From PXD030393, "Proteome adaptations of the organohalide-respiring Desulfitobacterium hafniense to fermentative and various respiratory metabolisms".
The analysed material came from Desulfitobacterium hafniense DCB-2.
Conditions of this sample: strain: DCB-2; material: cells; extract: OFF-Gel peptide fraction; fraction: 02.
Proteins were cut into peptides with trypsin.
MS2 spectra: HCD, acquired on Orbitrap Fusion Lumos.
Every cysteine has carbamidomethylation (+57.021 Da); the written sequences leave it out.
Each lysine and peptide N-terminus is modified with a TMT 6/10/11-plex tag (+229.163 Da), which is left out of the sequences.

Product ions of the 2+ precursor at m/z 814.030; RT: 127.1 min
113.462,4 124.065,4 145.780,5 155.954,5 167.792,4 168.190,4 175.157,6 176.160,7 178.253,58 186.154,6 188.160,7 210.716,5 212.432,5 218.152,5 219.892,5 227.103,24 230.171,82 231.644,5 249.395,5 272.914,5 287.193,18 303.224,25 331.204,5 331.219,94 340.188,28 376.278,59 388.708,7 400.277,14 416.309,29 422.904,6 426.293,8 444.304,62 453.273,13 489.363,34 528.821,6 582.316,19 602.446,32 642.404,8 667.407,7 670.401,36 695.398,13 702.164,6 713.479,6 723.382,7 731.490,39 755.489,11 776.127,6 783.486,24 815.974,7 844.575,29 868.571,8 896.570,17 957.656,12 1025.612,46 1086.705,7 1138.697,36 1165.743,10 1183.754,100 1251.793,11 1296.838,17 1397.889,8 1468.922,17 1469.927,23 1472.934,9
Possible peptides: {"TLPELLELLK": 0.99}
Modifications: only the fixed ones
Elemental formula: C71[13C]8H137N13[15N]2O20
Intensity explained: 76%
Bonds covered: 9 of 9
Protein match: Carbamoyl-phosphate synthase, large subunit (Dhaf_0352, B8G1P6)
Location: 416-425
Observed mass: 1626.045 Da
Fragment ions:
| m/z | ion |
|---|---|
| 227.103 | int PE |
| 230.171 | whole tag |
| 303.224 | a1 |
| 331.219 | b1 |
| 340.188 | int LPE |
| 376.278 | y1 |
| 416.309 | a2 |
| 426.293 | b2-H2O |
| 444.304 | b2 |
| 453.273 | int LPEL |
| 489.363 | y2 |
| 582.316 | int PELLE |
| 602.446 | y3 |
| 642.404 | a4 |
| 670.401 | b4 |
| 695.398 | int PELLEL |
| 713.479 | y4-H2O |
| 731.490 | y4 |
| 755.489 | a5 |
| 783.486 | b5 |
| 844.575 | y5 |
| 868.571 | a6 |
| 896.570 | b6 |
| 957.656 | y6 |
| 1025.612 | b7 |
| 1086.705 | y7 |
| 1138.697 | b8 |
| 1165.743 | y8-H2O |
| 1183.754 | y8 |
| 1251.793 | b9 |
| 1296.838 | y9 |